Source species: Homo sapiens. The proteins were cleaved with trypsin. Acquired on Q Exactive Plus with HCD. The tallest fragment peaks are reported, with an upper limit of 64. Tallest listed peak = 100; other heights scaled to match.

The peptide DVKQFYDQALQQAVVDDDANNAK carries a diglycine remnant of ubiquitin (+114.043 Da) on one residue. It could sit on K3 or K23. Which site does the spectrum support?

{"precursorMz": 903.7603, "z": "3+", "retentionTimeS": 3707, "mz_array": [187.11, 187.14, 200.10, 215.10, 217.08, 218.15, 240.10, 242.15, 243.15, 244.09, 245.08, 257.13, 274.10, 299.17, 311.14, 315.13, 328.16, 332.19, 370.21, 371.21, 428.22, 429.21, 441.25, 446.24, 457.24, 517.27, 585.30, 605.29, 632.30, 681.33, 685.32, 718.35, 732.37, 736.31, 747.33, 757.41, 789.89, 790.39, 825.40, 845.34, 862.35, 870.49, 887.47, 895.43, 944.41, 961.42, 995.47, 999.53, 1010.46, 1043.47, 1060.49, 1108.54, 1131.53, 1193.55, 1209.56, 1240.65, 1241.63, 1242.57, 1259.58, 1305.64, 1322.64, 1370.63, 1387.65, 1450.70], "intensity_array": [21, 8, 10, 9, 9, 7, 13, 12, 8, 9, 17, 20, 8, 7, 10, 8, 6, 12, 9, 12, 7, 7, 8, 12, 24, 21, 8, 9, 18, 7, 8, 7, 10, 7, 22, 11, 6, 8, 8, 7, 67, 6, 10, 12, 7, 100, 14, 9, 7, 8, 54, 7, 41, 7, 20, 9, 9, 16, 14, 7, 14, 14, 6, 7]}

ion(s): y8 at 862.35, y9 at 961.42 and y10 at 1060.49 | fits: K3 | does not fit: K23. The peptide is DVK(gg)QFYDQALQQAVVDDDANNAK; the site is K3.

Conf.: confident, 99%
Fragment matches: 187.11 is a2; 200.10 is internal-QA; 215.10 is b2; 218.15 is y2; 242.15 is internal-LQ; 244.09 is internal-DQ; 257.13 is internal-QQ; 299.17 is internal-QAV; 311.14 is internal-FY; 315.13 is internal-DQA; 328.16 is internal-QQA; 332.19 is y3; 370.21 is internal-LQQ; 371.21 is internal-K(gg)Q; 428.22 is internal-DQAL; 429.21 is y4-NH3; 441.25 is internal-QALQ; 446.24 is y4; 457.24 is b3; 517.27 is y5; 585.30 is b4; 605.29 is b9^2; 632.30 is y6; 685.32 is y13-H2O^2; 732.37 is b5; 747.33 is y7; 789.89 is b12^2; 790.39 is b12^2 M+1; 825.40 is b13^2; 862.35 is y8; 895.43 is b6; 961.42 is y9; 1010.46 is b7; 1043.47 is y10-NH3; 1060.49 is y10; 1131.53 is y11; 1209.56 is b9; 1242.57 is y12-NH3; 1259.58 is y12; 1322.64 is b10; 1370.63 is y13-NH3; 1387.65 is y13; 1450.70 is b11